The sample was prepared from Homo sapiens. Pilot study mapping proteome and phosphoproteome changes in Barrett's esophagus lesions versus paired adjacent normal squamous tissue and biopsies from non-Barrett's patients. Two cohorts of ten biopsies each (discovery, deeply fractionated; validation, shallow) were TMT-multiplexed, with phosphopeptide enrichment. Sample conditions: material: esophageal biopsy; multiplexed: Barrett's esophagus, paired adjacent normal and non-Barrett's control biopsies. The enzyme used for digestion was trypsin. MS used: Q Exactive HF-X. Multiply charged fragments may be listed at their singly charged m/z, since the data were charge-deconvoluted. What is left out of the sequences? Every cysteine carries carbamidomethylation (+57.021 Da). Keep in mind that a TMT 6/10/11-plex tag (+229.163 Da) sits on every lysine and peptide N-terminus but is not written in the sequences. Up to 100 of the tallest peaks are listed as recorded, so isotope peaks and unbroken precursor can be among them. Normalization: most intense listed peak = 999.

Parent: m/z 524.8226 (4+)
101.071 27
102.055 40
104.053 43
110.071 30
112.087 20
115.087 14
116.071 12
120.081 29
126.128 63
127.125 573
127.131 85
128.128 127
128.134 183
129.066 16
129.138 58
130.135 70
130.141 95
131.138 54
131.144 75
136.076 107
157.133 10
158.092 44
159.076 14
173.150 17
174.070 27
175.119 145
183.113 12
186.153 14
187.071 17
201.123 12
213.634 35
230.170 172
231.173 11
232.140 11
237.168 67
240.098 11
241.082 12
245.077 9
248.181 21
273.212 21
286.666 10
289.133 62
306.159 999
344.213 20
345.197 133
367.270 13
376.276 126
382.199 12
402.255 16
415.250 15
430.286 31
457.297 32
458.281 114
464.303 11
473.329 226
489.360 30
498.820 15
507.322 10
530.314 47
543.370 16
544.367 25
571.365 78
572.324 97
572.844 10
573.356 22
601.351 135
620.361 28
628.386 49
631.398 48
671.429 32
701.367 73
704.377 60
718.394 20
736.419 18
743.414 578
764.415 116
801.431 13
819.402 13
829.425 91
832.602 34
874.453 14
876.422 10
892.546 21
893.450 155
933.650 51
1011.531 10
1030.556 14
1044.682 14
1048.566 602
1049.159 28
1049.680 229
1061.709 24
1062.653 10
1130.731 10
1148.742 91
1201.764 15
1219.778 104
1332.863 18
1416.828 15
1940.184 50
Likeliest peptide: ATAGAYIASQTVKK (near certain, 99%)
Error: +0.2 ppm
Backbone bonds with an ion: 11 of 13
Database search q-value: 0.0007
From protein: Proteasome subunit beta type-5 (PSMB5, P28074)
Position in protein: 79-92
Taxon: Homo sapiens
Residues the ladder does not order: A1-T2, A3-G4
Peak labels:
ion	m/z
y1 +K	376.276
y2^2+ +K	367.270
y3 +V	832.602
y4 +T	933.650
y5 +Q	1061.709
y6 +S	1148.742
y7 +A	1219.778
y8 +I	1332.863
b2 +AT	402.255
b4 +AG	530.314
b5 +A	601.351
b6 +Y	764.415
y5-NH3	1044.682
y6-H2O	1130.731
y7-H2O	1201.764
a1	273.212
a5	573.356
a6	736.419
immonium Q	101.071
immonium Y	136.076
cleaved tag	230.170
tag reporter	126.128
tag reporter	127.125
tag reporter	127.131
tag reporter	128.128
tag reporter	128.134
tag reporter	129.138
tag reporter	130.135
tag reporter	130.141
tag reporter	131.138
tag reporter	131.144
cleaved tag isotope	231.173